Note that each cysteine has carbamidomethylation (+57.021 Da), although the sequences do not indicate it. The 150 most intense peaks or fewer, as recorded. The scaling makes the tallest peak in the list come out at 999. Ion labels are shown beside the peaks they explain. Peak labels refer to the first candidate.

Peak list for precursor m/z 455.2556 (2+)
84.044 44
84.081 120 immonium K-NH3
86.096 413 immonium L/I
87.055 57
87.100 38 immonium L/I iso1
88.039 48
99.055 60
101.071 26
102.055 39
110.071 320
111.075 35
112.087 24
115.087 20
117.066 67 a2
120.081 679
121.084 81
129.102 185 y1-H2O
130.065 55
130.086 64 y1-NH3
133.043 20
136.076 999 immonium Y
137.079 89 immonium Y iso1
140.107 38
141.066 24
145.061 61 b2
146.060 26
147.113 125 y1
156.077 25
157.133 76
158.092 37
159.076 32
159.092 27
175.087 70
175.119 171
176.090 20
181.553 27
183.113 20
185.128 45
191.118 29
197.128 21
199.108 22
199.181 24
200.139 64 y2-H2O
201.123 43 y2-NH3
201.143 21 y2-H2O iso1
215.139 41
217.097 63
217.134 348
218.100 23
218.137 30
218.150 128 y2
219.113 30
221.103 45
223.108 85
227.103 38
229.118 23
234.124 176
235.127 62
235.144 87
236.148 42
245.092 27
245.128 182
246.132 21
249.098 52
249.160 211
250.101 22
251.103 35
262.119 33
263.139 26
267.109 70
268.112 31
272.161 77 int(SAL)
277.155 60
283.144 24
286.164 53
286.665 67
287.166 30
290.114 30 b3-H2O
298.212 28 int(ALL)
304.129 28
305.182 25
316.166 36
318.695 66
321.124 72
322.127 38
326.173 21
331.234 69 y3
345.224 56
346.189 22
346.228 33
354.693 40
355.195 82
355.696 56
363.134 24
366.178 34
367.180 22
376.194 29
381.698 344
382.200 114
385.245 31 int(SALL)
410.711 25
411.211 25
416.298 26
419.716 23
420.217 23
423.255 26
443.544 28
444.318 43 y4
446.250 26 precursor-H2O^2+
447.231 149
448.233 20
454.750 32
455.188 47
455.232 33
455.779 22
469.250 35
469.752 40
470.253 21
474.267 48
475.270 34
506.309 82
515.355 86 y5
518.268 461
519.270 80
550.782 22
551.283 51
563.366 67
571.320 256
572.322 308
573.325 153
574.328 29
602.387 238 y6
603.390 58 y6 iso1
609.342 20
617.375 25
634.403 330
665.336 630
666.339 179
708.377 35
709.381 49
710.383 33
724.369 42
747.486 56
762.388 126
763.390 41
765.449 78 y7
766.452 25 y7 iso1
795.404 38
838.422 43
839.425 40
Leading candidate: GSYSALLAK
P(correct): 0.99
Modified residues: none | Chemical formula: C41H68N10O13 | Calculated monoisotopic mass: 908.4967 Da | Intensity explained: 26% | Cleavages seen: 7 of 8 | Protein match: ATP-binding cassette sub-family C member 2 (ABCC2, Q92887) | Residues: 843-851 | Order not fixed by the main ion series: G1-S2
Apparently also in the isolation window: NFYVEHPEVAR (3+, m/z 454.23): 175.119 y1, 262.119 b2, 345.224 y3, 474.267 y4, 571.320 y5, 708.377 y6

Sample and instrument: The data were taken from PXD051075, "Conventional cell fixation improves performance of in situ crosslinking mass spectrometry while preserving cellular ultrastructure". Species listed for the study: Escherichia coli and Homo sapiens. The sample: strain: A549; material: cells; treatment: no fixation; dose: 1 mM labeling reagent; time: 30 min labeling; medium: Ham's F-12K with 10% FBS. The proteins underwent trypsin digestion. The peptide ions were fragmented by HCD; the mass spectrometer was Orbitrap Eclipse.